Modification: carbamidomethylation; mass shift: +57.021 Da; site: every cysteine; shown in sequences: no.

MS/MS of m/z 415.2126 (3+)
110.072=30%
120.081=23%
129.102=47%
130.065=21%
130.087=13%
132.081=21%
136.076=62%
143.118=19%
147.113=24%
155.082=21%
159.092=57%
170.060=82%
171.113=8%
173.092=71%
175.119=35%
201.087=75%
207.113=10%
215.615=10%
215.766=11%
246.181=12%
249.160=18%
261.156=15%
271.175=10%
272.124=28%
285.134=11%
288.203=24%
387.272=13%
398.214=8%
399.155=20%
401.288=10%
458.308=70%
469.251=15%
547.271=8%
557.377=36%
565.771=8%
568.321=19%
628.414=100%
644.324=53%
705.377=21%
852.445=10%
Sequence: LYDFHVAHGGK [0.99]
PTMs: none; Calculated mass: 1242.6146 Da; Bonds covered: 8 of 10; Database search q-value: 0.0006; Measured neutral mass: 1242.616 Da; Peptide ends: one end was not made by the enzyme
Annotated peaks: 147.11 [y(1)], 261.16 [y(3)], 398.21 [y(4)], 469.25 [y(5)], 568.32 [y(6)], 705.38 [y(7)], 852.45 [y(8)], 565.77 [y(10)²⁺], 129.10 [y(1)-H2O], 130.09 [y(1)-NH3], 249.16 [a(2)], 110.07 [immonium H], 120.08 [immonium F], 136.08 [immonium Y]

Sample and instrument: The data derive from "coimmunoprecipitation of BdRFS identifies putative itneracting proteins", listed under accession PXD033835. Derived from Brachypodium distachyon. Recorded for this sample: material: leaf; health: healthy; extract: co-immunoprecipitation eluate, in-gel trypsin digest. Enzyme used for proteolysis: trypsin. Run on Q Exactive HF. Peaks come from MaxQuant's processed lists, in which most multiply charged fragments are given as 1+.